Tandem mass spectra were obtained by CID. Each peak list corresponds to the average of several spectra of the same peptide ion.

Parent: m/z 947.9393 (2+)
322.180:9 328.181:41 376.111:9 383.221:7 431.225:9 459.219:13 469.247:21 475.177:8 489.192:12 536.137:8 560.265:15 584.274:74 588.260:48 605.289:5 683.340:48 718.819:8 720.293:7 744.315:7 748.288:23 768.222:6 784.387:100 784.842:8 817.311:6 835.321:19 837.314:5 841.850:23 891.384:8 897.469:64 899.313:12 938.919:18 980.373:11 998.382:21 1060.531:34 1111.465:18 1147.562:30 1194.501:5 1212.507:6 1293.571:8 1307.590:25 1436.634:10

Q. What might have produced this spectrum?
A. LVDMEC(+57.02)SYLTVDFFR
Confidence in the match: 0.99
Lower-ranked matches: none found

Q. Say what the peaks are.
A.
m/z 322.180: y2
m/z 328.181: b3
m/z 376.111: internal DME
m/z 431.225: a4
m/z 459.219: b4
m/z 469.247: y3
m/z 475.177: internal VDME
m/z 536.137: internal DMEC(+57.02)
m/z 560.265: a5
m/z 584.274: y4
m/z 588.260: b5
m/z 683.340: y5
m/z 718.819: y11^2
m/z 720.293: a6
m/z 748.288: b6
m/z 784.387: y6
m/z 817.311: b7-18
m/z 835.321: b7
m/z 841.850: y13^2
m/z 891.384: y14^2
m/z 897.469: y7
m/z 938.919: parent-18^2
m/z 980.373: b8-18
m/z 998.382: b8
m/z 1060.531: y8
m/z 1111.465: b9
m/z 1147.562: y9
m/z 1194.501: b10-18
m/z 1212.507: b10
m/z 1293.571: b11-18
m/z 1307.590: y10
m/z 1436.634: y11

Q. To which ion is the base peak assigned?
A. The peak at m/z 784.387 belongs to y6, i.e. the last 6 residues (TVDFFR), charge 1+.

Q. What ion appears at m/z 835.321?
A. It is b7 at m/z 835.321: the first 7 residues (LVDMECS), charge 1+.

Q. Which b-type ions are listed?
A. b3, b4, b5, b6, b7, b8, b9 and b10.

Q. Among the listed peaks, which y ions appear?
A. y2, y3, y4, y5, y6, y7, y8, y9, y10, y11, y13 and y14.